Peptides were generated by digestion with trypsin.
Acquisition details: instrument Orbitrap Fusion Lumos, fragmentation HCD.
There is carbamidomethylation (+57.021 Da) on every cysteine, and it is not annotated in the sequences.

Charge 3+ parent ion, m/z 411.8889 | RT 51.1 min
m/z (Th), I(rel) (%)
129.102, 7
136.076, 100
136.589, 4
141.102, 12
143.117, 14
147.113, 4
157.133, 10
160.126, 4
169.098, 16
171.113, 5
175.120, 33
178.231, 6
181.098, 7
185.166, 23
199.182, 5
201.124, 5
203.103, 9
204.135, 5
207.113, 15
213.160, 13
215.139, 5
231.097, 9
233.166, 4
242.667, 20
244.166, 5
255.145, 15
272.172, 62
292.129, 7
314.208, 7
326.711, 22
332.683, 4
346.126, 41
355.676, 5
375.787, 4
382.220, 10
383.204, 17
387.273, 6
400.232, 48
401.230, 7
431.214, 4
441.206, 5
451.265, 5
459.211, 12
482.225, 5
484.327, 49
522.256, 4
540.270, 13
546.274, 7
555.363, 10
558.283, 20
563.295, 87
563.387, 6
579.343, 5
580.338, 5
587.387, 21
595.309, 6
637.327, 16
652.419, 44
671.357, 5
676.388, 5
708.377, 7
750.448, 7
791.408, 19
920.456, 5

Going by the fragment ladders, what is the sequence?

The 3+ precursor ion, m/z 411.8889, has neutral mass 1232.645 Da.

From the C-terminus, the y series, with water plus one proton (19.018) as its origin:
y1 175.120: +156.102 = R
y2 272.172: +97.052 = P
y3 400.232: +128.060 = Q
y4 563.295: +163.063 = Y
y5 676.388: +113.093 = L/I
y6 791.408: +115.020 = D
y7 920.456: +129.048 = E
From the final y ion to the whole peptide (MH+): 313.20 = residues left unassigned

b ions read from the N-terminal end; the starting point is a proton (1.007):
b2 213.160: +212.153 = a gap (could be L/I + V, in either order)
b3 314.208: +101.048 = T
b5 558.283: +244.075 = a gap (could be D + E, or M(+15.99) + P, in either order)
b6 671.357: +113.074 = L/I

So far the sequence reads <gap 212.153>TEDLYQPR, with masses in place of the unread parts. L stands for leucine or isoleucine, which have the same mass.

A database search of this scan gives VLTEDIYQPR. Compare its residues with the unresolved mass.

212.153 Da is VL, whose residues add up to 212.152.
Whole peptide: calculated 1232.640 Da, measured 1232.645.

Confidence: near certain, 99%
Explained peaks: 175.120 -> y1 | 272.172 -> y2 | 136.589 -> y2²⁺ | 400.232 -> y3 | 563.295 -> y4 | 676.388 -> y5 | 791.408 -> y6 | 920.456 -> y7 | 213.160 -> b2 | 314.208 -> b3 | 558.283 -> b5 | 671.357 -> b6 | 255.145 -> y2-NH3 | 382.220 -> y3-H2O | 383.204 -> y3-NH3 | 546.274 -> y4-NH3 | 540.270 -> b5-H2O | 185.166 -> a2 | 203.103 -> int(TE-CO) | 215.139 -> int(LT) | 231.097 -> int(TE) | 292.129 -> int(YQ) | 346.126 -> int(TED) | 459.211 -> int(LTED) | 136.076 -> Imm-Y